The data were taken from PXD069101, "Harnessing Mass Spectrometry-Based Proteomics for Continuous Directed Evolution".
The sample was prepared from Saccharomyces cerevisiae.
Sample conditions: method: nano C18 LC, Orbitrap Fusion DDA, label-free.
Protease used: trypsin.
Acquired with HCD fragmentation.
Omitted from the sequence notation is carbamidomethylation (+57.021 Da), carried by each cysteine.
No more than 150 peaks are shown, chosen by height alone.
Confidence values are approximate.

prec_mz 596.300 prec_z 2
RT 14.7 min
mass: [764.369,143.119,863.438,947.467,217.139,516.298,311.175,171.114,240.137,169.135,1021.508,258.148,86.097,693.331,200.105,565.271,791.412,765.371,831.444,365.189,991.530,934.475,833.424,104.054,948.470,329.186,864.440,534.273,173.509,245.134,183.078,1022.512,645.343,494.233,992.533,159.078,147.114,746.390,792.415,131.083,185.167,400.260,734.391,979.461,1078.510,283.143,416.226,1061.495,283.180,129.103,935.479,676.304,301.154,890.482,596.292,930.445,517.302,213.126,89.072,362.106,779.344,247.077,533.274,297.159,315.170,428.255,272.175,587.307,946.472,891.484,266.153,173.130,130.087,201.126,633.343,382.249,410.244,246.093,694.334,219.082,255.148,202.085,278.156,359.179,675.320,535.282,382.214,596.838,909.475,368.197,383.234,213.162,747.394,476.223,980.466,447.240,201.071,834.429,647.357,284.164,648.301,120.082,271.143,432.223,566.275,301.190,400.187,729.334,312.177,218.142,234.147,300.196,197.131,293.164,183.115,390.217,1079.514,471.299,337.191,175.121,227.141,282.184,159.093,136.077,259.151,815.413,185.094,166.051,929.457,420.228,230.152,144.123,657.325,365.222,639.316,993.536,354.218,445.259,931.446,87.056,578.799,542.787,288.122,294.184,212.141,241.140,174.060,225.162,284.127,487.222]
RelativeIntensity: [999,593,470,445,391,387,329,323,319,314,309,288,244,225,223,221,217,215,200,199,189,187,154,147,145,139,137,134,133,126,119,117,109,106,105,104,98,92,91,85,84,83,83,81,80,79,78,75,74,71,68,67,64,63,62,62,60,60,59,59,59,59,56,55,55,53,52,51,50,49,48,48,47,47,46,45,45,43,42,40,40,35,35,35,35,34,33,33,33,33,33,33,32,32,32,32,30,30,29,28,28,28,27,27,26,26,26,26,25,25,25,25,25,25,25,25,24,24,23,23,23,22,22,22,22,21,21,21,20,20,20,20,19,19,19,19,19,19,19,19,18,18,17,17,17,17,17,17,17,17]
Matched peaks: 86.097 is immonium L/I, 87.056 is immonium N, 104.054 is immonium M, 120.082 is immonium F, 175.121 is y1, 217.139 is a2, 218.142 is a2 isotope, 245.134 is b2, 255.148 is y2-NH3, 272.175 is y2, 359.179 is b3, 365.189 is y6-NH3++, 516.298 is y4, 517.302 is y4 isotope, 645.343 is y5, 676.304 is b6, 746.390 is y6, 747.394 is y6 isotope, 815.413 is y7-H2O, 833.424 is y7, 834.429 is y7 isotope, 929.457 is y8-H2O, 930.445 is y8-NH3, 931.446 is y8-NH3 isotope, 947.467 is y8, 948.470 is y8 isotope, 1078.510 is y9, 1079.514 is y9 isotope
Best candidate: LMNSTEPFPR [0.99]
Calculated monoisotopic mass: 1190.5754 Da
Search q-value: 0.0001
Protein: Transaldolase (TAL1, P15019)
Protein positions: 264-273
Species: Saccharomyces cerevisiae
Observed mass: 1190.585 Da